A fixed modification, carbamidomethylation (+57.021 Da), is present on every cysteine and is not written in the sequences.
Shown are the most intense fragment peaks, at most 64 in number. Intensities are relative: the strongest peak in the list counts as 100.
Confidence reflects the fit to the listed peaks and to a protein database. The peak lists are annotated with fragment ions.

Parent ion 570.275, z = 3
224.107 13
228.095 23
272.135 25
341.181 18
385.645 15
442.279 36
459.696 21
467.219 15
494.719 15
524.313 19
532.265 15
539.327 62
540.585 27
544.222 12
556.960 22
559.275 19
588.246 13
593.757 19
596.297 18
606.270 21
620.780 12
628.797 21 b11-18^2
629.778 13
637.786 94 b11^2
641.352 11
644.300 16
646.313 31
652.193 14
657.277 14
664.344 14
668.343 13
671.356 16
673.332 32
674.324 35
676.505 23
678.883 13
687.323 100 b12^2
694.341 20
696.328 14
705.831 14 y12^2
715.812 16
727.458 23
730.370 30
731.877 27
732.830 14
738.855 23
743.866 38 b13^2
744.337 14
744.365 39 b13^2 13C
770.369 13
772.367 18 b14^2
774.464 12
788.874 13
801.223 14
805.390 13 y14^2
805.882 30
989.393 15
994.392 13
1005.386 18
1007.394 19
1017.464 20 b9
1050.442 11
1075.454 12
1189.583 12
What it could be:
- VAQSIEDHHQEVIGF, probability 0.99
Modified residues: none; Chemical formula: C75H113N21O25; Monoisotopic mass: 1707.8216 Da; Intensity explained: 25%; Cleavages seen: 7 of 14; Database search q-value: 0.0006; Taxon: Homo sapiens; Neutral mass: 1707.803 Da; Cleavage: one end was not made by the enzyme

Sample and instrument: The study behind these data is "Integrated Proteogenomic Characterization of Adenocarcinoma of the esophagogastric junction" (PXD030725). Taxon: Homo sapiens. The sample: material: esophagogastric junction tissue. Cleavage enzyme: trypsin. Data acquired on autoflex.